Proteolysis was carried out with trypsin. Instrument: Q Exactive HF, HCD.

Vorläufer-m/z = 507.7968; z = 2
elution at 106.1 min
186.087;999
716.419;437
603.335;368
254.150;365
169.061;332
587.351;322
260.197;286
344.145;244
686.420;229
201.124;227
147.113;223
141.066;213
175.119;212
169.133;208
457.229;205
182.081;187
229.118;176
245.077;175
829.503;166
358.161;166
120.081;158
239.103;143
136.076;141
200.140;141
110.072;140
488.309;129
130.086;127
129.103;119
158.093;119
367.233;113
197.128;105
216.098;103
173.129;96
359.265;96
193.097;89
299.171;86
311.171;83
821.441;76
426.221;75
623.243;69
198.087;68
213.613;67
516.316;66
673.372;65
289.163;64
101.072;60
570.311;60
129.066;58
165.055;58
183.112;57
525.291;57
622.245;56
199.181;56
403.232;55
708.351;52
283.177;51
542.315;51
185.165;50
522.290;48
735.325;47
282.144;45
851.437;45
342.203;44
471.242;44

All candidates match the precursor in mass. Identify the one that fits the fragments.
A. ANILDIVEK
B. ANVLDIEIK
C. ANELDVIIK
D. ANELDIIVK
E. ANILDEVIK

E.

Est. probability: 99%
Annotation: 147.11 is y1 +K, 260.20 is y2 +I, 359.27 is y3 +V, 488.31 is y4 +E, 603.34 is y5 +D, 716.42 is y6 +L, 829.50 is y7 +I, 186.09 is b2 +AN, 299.17 is b3 +I, 129.10 is y1-H2O, 130.09 is y1-NH3, 169.06 is b2-NH3, 282.14 is b3-NH3, 158.09 is a2, 342.20 is ILD internal, 344.15 is DEV internal, 358.16 is LDE internal, 457.23 is LDEV internal, 471.24 is ILDE internal
Likely interfering peptide: GASLVALIDR (2+, m/z 507.80): 129.07 is b2, 175.12 is y1, 216.10 is b3, 403.23 is y3, 516.32 is y4, 587.35 is y5, 686.42 is y6